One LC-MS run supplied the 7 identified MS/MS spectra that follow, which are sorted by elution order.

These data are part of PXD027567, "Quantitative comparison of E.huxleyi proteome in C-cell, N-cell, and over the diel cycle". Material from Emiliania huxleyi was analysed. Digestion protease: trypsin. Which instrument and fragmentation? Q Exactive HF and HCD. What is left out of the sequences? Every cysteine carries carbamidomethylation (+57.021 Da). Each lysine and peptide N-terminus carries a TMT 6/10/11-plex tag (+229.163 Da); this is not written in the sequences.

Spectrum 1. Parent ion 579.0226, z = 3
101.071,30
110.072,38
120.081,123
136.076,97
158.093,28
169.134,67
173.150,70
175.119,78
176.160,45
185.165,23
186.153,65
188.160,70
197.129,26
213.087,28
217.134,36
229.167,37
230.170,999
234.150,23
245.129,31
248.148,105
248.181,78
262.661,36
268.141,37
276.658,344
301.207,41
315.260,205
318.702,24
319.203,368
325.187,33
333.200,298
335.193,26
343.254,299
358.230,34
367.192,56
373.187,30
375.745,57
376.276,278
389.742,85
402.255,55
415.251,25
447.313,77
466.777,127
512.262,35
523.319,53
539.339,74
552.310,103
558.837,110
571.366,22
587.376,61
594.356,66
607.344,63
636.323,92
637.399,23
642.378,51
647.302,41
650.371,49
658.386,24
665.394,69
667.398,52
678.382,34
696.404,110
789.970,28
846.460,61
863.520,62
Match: LPFQRPVQYK isolated at M+1
Match probability: 99%
Mods: only the fixed ones
Calculated monoisotopic mass: 1733.0394 Da
Peaks accounted for:
101.071,30 = immonium Q
110.072,38 = ?
120.081,123 = immonium F
136.076,97 = immonium Y
158.093,28 = ?
169.134,67 = ?
173.150,70 = ?
175.119,78 = ?
176.160,45 = ?
185.165,23 = ?
186.153,65 = ?
188.160,70 = ?
197.129,26 = ?
213.087,28 = ?
217.134,36 = ?
229.167,37 = ?
230.170,999 = tag ion
234.150,23 = ?
245.129,31 = ?
248.148,105 = ?
248.181,78 = ?
262.661,36 = ?
268.141,37 = ?
276.658,344 = ?
301.207,41 = ?
315.260,205 = a1
318.702,24 = ?
319.203,368 = ?
325.187,33 = int. PVQ
333.200,298 = ?
335.193,26 = ?
343.254,299 = b1
358.230,34 = ?
367.192,56 = ?
373.187,30 = int. PFQ
375.745,57 = ?
376.276,278 = y1
389.742,85 = ?
402.255,55 = ?
415.251,25 = ?
447.313,77 = ?
466.777,127 = ?
512.262,35 = ?
523.319,53 = ?
539.339,74 = y2
552.310,103 = ?
558.837,110 = ?
571.366,22 = ?
587.376,61 = b3
594.356,66 = ?
607.344,63 = ?
636.323,92 = ?
637.399,23 = ?
642.378,51 = ?
647.302,41 = ?
650.371,49 = y3-17
658.386,24 = ?
665.394,69 = ?
667.398,52 = y3
678.382,34 = ?
696.404,110 = y9^2+
789.970,28 = ?
846.460,61 = ?
863.520,62 = y5

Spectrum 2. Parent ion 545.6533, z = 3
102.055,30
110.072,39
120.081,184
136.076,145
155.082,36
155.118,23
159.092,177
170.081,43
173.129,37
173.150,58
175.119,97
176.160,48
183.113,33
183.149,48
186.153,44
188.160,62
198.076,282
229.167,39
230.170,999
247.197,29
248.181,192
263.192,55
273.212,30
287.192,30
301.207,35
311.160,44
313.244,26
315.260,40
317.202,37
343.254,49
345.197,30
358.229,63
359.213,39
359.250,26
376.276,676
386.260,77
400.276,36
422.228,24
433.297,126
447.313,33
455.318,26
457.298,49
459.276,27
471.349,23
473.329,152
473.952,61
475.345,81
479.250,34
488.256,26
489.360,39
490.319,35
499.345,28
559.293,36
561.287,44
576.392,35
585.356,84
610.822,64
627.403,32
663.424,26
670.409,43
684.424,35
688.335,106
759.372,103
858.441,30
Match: EEAEAVLSTVK isolated at M+1
Match probability: 99%
Mods: only the fixed ones
Calculated monoisotopic mass: 1632.9340 Da
Peaks accounted for:
102.055,30 = immonium E
110.072,39 = ?
120.081,184 = ?
136.076,145 = ?
155.082,36 = ?
155.118,23 = ?
159.092,177 = ?
170.081,43 = ?
173.129,37 = ?
173.150,58 = ?
175.119,97 = ?
176.160,48 = ?
183.113,33 = ?
183.149,48 = ?
186.153,44 = ?
188.160,62 = ?
198.076,282 = ?
229.167,39 = ?
230.170,999 = tag ion
247.197,29 = ?
248.181,192 = ?
263.192,55 = ?
273.212,30 = ?
287.192,30 = ?
301.207,35 = ?
311.160,44 = ?
313.244,26 = ?
315.260,40 = ?
317.202,37 = ?
343.254,49 = ?
345.197,30 = ?
358.229,63 = ?
359.213,39 = b1
359.250,26 = y1-17
376.276,676 = y1
386.260,77 = ?
400.276,36 = ?
422.228,24 = ?
433.297,126 = ?
447.313,33 = ?
455.318,26 = ?
457.298,49 = ?
459.276,27 = ?
471.349,23 = ?
473.329,152 = ?
473.952,61 = ?
475.345,81 = y2
479.250,34 = ?
488.256,26 = b2
489.360,39 = ?
490.319,35 = ?
499.345,28 = ?
559.293,36 = b3
561.287,44 = ?
576.392,35 = y3
585.356,84 = ?
610.822,64 = ?
627.403,32 = ?
663.424,26 = y4
670.409,43 = ?
684.424,35 = ?
688.335,106 = b4
759.372,103 = b5
858.441,30 = b6

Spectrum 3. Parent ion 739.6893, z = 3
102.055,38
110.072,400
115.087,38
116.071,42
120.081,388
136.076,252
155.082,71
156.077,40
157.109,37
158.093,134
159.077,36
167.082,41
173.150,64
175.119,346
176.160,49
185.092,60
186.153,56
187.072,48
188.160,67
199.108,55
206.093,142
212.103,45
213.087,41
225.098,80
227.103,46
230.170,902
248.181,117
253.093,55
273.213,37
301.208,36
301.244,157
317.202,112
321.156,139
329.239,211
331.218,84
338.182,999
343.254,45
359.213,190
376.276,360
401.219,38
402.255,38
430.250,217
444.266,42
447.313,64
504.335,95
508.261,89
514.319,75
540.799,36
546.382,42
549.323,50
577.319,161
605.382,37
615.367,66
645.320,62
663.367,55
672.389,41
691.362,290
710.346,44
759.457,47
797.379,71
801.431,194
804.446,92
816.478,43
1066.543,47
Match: EAFNLFDTDHSGSIDYR isolated at M+1
Match probability: 99%
Mods: only the fixed ones
Calculated monoisotopic mass: 2215.0385 Da
Protein: EF-hand domain-containing protein (EMIHUDRAFT_241934, R1CE35)
Location: 24-40
Peaks accounted for:
102.055,38 = immonium E
110.072,400 = immonium H
115.087,38 = ?
116.071,42 = ?
120.081,388 = immonium F
136.076,252 = immonium Y
155.082,71 = ?
156.077,40 = ?
157.109,37 = y1-18
158.093,134 = y1-17
159.077,36 = ?
167.082,41 = ?
173.150,64 = ?
175.119,346 = y1
176.160,49 = ?
185.092,60 = ?
186.153,56 = ?
187.072,48 = ?
188.160,67 = ?
199.108,55 = ?
206.093,142 = ?
212.103,45 = ?
213.087,41 = ?
225.098,80 = int. HS
227.103,46 = ?
230.170,902 = tag ion
248.181,117 = ?
253.093,55 = int. DH
273.213,37 = ?
301.208,36 = ?
301.244,157 = ?
317.202,112 = ?
321.156,139 = y2-17
329.239,211 = ?
331.218,84 = a1
338.182,999 = y2
343.254,45 = ?
359.213,190 = b1
376.276,360 = ?
401.219,38 = ?
402.255,38 = a2
430.250,217 = b2
444.266,42 = ?
447.313,64 = ?
504.335,95 = ?
508.261,89 = ?
514.319,75 = ?
540.799,36 = ?
546.382,42 = ?
549.323,50 = a3
577.319,161 = b3
605.382,37 = ?
615.367,66 = ?
645.320,62 = ?
663.367,55 = a4
672.389,41 = ?
691.362,290 = b4
710.346,44 = y6
759.457,47 = ?
797.379,71 = y7
801.431,194 = ?
804.446,92 = b5
816.478,43 = ?
1066.543,47 = b7

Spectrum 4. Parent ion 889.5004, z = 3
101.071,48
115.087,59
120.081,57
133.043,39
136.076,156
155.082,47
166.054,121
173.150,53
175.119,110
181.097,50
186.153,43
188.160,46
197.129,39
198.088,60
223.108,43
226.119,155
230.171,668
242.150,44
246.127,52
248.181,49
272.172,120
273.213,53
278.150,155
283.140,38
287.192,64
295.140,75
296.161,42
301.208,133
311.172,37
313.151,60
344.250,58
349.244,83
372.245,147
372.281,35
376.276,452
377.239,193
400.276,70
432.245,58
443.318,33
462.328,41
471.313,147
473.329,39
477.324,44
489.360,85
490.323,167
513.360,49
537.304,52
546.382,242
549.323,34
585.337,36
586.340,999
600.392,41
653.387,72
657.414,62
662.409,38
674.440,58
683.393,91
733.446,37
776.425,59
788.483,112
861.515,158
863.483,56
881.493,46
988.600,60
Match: AAVDPPTLQCIGPQSINQGLK isolated at M+1
Match probability: 99%
Mods: only the fixed ones
Calculated monoisotopic mass: 2664.4675 Da
Protein: Stage V sporulation protein S (EMIHUDRAFT_370690, R1BYH0)
Location: 53-73
Peaks accounted for:
101.071,48 = immonium Q
115.087,59 = ?
120.081,57 = ?
133.043,39 = immonium C(cam)
136.076,156 = ?
155.082,47 = int. GP
166.054,121 = ?
173.150,53 = ?
175.119,110 = ?
181.097,50 = ?
186.153,43 = ?
188.160,46 = ?
197.129,39 = ?
198.088,60 = ?
223.108,43 = ?
226.119,155 = int. PQ
230.171,668 = tag ion
242.150,44 = int. LQ
246.127,52 = ?
248.181,49 = ?
272.172,120 = ?
273.213,53 = a1
278.150,155 = int. PPT-18
283.140,38 = int. GPQ
287.192,64 = ?
295.140,75 = int. PQS-18
296.161,42 = int. PPT
301.208,133 = b1
311.172,37 = ?
313.151,60 = int. PQS
344.250,58 = a2
349.244,83 = ?
372.245,147 = b2
372.281,35 = ?
376.276,452 = y1
377.239,193 = ?
400.276,70 = ?
432.245,58 = ?
443.318,33 = a3
462.328,41 = ?
471.313,147 = b3
473.329,39 = ?
477.324,44 = ?
489.360,85 = y2
490.323,167 = ?
513.360,49 = ?
537.304,52 = int. PPTLQ
546.382,242 = y3
549.323,34 = ?
585.337,36 = ?
586.340,999 = b4
600.392,41 = ?
653.387,72 = ?
657.414,62 = y4-17
662.409,38 = ?
674.440,58 = y4
683.393,91 = b5
733.446,37 = ?
776.425,59 = ?
788.483,112 = y5
861.515,158 = ?
863.483,56 = b7-18
881.493,46 = b7
988.600,60 = y7

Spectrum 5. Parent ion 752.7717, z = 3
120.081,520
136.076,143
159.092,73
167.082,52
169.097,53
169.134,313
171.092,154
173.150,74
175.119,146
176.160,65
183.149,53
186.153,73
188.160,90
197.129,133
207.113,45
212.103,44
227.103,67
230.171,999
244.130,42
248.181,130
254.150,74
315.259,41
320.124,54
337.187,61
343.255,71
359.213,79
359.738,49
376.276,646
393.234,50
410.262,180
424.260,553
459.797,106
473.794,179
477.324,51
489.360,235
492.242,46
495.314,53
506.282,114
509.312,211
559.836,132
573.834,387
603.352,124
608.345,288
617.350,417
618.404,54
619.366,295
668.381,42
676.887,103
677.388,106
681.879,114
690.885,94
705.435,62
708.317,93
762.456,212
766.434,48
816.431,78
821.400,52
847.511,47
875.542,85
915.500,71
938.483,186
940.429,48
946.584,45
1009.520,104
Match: MKEVAESFLGSEIK isolated at M+1
Match probability: 99%
Mods: only the fixed ones
Calculated monoisotopic mass: 2254.2851 Da
Peaks accounted for:
120.081,520 = immonium F
136.076,143 = ?
159.092,73 = ?
167.082,52 = ?
169.097,53 = ?
169.134,313 = ?
171.092,154 = ?
173.150,74 = ?
175.119,146 = ?
176.160,65 = ?
183.149,53 = ?
186.153,73 = ?
188.160,90 = ?
197.129,133 = ?
207.113,45 = ?
212.103,44 = ?
227.103,67 = ?
230.171,999 = tag ion
244.130,42 = ?
248.181,130 = ?
254.150,74 = ?
315.259,41 = ?
320.124,54 = ?
337.187,61 = ?
343.255,71 = ?
359.213,79 = ?
359.738,49 = b2^2+
376.276,646 = y1
393.234,50 = ?
410.262,180 = ?
424.260,553 = b3^2+
459.797,106 = ?
473.794,179 = b4^2+
477.324,51 = ?
489.360,235 = y2
492.242,46 = ?
495.314,53 = ?
506.282,114 = ?
509.312,211 = b5^2+
559.836,132 = ?
573.834,387 = b6^2+
603.352,124 = ?
608.345,288 = b7-18^2+
617.350,417 = b7^2+
618.404,54 = y3
619.366,295 = ?
668.381,42 = ?
676.887,103 = ?
677.388,106 = ?
681.879,114 = b8-18^2+
690.885,94 = b8^2+
705.435,62 = y4
708.317,93 = ?
762.456,212 = y5
766.434,48 = ?
816.431,78 = ?
821.400,52 = ?
847.511,47 = b3
875.542,85 = y6
915.500,71 = ?
938.483,186 = ?
940.429,48 = ?
946.584,45 = b4
1009.520,104 = ?

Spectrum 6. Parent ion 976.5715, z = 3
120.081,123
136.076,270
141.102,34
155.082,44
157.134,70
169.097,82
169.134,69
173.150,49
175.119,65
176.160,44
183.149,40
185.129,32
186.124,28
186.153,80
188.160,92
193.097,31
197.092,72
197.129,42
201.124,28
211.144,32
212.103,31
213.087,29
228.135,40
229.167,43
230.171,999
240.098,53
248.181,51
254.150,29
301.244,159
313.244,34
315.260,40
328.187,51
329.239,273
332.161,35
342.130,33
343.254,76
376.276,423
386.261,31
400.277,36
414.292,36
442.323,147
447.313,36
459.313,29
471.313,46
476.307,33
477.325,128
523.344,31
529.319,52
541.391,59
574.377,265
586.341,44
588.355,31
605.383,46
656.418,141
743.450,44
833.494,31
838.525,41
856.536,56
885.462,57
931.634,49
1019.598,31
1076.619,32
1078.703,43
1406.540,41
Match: VLVDSLYGYDQGPVLFKPTK isolated at M+1
Match probability: 99%
Mods: only the fixed ones
Calculated monoisotopic mass: 2925.6824 Da
Protein: Uncharacterized protein (EHUX00137_LOCUS19320, A0A6V2RK67)
Location: 103-122
Peaks accounted for:
120.081,123 = immonium F
136.076,270 = immonium Y
141.102,34 = ?
155.082,44 = int. GP
157.134,70 = ?
169.097,82 = ?
169.134,69 = int. PV-28
173.150,49 = ?
175.119,65 = ?
176.160,44 = ?
183.149,40 = ?
185.129,32 = ?
186.124,28 = ?
186.153,80 = ?
188.160,92 = ?
193.097,31 = ?
197.092,72 = ?
197.129,42 = int. PV
201.124,28 = int. SL
211.144,32 = ?
212.103,31 = ?
213.087,29 = ?
228.135,40 = ?
229.167,43 = ?
230.171,999 = tag ion
240.098,53 = ?
248.181,51 = ?
254.150,29 = int. GPV
301.244,159 = a1
313.244,34 = ?
315.260,40 = ?
328.187,51 = int. LVD
329.239,273 = b1
332.161,35 = ?
342.130,33 = ?
343.254,76 = ?
376.276,423 = y1
386.261,31 = ?
400.277,36 = ?
414.292,36 = ?
442.323,147 = b2
447.313,36 = ?
459.313,29 = y2-18
471.313,46 = ?
476.307,33 = ?
477.325,128 = y2
523.344,31 = ?
529.319,52 = ?
541.391,59 = b3
574.377,265 = y3
586.341,44 = ?
588.355,31 = ?
605.383,46 = ?
656.418,141 = b4
743.450,44 = b5
833.494,31 = ?
838.525,41 = b6-18
856.536,56 = b6
885.462,57 = ?
931.634,49 = y4
1019.598,31 = b7
1076.619,32 = b8
1078.703,43 = y5
1406.540,41 = ?

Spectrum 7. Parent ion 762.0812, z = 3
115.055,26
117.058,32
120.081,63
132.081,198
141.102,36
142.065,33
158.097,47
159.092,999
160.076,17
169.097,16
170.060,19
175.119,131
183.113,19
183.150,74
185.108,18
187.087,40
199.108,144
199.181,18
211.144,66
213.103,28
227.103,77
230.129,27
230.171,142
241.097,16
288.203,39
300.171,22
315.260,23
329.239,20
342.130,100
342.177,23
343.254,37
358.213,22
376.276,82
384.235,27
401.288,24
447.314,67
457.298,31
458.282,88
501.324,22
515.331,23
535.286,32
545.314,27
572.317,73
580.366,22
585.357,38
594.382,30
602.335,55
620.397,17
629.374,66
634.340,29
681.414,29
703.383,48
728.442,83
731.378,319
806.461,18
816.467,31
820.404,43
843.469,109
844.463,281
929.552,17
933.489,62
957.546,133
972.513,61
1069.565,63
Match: LDSGELIWAPEDVNNLIR isolated at M+1
Match probability: 99%
Mods: only the fixed ones
Calculated monoisotopic mass: 2282.2110 Da
Protein: Uncharacterized protein (EMIHUDRAFT_450776, R1E494)
Location: 77-94
Peaks accounted for:
115.055,26 = ?
117.058,32 = ?
120.081,63 = ?
132.081,198 = ?
141.102,36 = int. AP-28
142.065,33 = ?
158.097,47 = ?
159.092,999 = immonium W
160.076,17 = ?
169.097,16 = int. AP
170.060,19 = ?
175.119,131 = y1
183.113,19 = ?
183.150,74 = ?
185.108,18 = ?
187.087,40 = ?
199.108,144 = int. PE-28
199.181,18 = ?
211.144,66 = ?
213.103,28 = ?
227.103,77 = int. PE
230.129,27 = ?
230.171,142 = tag ion
241.097,16 = ?
288.203,39 = y2
300.171,22 = int. IW
315.260,23 = a1
329.239,20 = ?
342.130,100 = int. PED
342.177,23 = int. NNL
343.254,37 = b1
358.213,22 = ?
376.276,82 = ?
384.235,27 = ?
401.288,24 = y3
447.314,67 = ?
457.298,31 = ?
458.282,88 = b2
501.324,22 = ?
515.331,23 = y4
535.286,32 = y9^2+
545.314,27 = b3
572.317,73 = ?
580.366,22 = ?
585.357,38 = ?
594.382,30 = ?
602.335,55 = b4
620.397,17 = ?
629.374,66 = y5
634.340,29 = ?
681.414,29 = ?
703.383,48 = a5
728.442,83 = y6
731.378,319 = b5
806.461,18 = ?
816.467,31 = a6
820.404,43 = ?
843.469,109 = y7
844.463,281 = b6
929.552,17 = a7
933.489,62 = ?
957.546,133 = b7
972.513,61 = y8
1069.565,63 = y9